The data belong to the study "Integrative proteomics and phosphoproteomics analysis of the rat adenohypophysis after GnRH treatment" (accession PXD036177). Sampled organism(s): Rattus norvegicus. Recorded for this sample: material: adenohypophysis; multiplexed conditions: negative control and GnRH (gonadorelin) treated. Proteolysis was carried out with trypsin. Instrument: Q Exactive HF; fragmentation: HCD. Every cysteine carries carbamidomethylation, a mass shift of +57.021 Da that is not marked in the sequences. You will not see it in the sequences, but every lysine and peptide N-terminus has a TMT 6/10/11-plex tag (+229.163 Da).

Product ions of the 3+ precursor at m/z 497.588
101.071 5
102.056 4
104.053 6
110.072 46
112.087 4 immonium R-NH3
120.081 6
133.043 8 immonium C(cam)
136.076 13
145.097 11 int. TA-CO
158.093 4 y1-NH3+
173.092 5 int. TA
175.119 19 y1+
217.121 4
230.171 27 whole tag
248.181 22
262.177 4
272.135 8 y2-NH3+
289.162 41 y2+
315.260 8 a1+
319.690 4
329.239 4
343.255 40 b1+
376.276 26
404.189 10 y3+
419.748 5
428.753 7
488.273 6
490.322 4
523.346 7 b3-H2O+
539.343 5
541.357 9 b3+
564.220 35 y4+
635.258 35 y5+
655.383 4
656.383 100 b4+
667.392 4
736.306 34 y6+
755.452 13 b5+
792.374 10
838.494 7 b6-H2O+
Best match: LPTDVTACDNR
Assignment confidence: 0.99
Other possibilities: none found
Modified residues: only the fixed ones
Elemental formula: C58[13C]4H104N17[15N]O22S
Matched intensity: 69%
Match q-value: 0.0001
From protein: NudC domain-containing protein 1 (Nudcd1, A0A9K3Y8F7)
Location: 103-113
Precursor neutral mass: 1489.742 Da